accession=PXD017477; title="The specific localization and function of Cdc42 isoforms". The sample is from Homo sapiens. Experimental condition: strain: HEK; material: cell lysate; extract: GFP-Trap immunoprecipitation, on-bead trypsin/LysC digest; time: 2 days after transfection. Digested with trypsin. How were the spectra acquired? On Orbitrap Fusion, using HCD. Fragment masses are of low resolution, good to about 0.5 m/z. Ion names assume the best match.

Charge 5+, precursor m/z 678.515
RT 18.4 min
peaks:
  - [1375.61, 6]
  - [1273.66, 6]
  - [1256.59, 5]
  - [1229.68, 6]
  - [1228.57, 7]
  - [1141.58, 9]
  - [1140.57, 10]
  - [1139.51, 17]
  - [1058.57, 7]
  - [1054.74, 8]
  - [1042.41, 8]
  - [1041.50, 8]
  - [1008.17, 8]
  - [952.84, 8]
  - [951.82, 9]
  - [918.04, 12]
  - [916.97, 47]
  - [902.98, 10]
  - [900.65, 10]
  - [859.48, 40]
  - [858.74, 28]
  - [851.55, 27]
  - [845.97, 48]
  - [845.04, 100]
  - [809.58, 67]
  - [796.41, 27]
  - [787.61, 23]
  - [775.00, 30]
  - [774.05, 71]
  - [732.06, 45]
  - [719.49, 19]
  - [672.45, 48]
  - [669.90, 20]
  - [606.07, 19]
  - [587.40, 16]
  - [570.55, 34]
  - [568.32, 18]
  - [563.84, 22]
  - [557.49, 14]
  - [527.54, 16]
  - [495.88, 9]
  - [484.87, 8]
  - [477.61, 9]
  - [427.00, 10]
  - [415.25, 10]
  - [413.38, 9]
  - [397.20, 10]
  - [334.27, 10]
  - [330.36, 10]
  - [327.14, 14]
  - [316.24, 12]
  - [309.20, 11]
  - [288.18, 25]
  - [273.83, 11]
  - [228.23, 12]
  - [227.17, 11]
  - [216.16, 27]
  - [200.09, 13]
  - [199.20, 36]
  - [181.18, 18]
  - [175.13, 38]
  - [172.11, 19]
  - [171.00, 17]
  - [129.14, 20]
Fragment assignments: 175.13 [y1+], 216.16 [b2+], 334.27 [y5++], 563.84 [y15+++], 568.32 [y4+], 672.45 [y18+++], 732.06 [y13++], 796.41 [y14++], 845.04 [y15++], 1008.17 [y18++], 1041.50 [b10+], 1054.74 [y9+], 1228.57 [y11+], 1229.68 [y11+ iso1], 1256.59 [b12-NH3+], 1375.61 [y12+]
ID: TNSDSALHQSTMTPTQPESFSSGSQDVHQKR
Reliability: 99%
Could also be: n/a
Chemical formula: C138H218N44O54S
Matched intensity: 30%
Bond coverage: 12 of 30
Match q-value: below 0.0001
Protein's organism: Homo sapiens
Observed mass: 3387.539 Da
Residues the ladder does not order: T1-N2, S3-S10, T11-T13, P14-Q16, G23-D26, H28-K30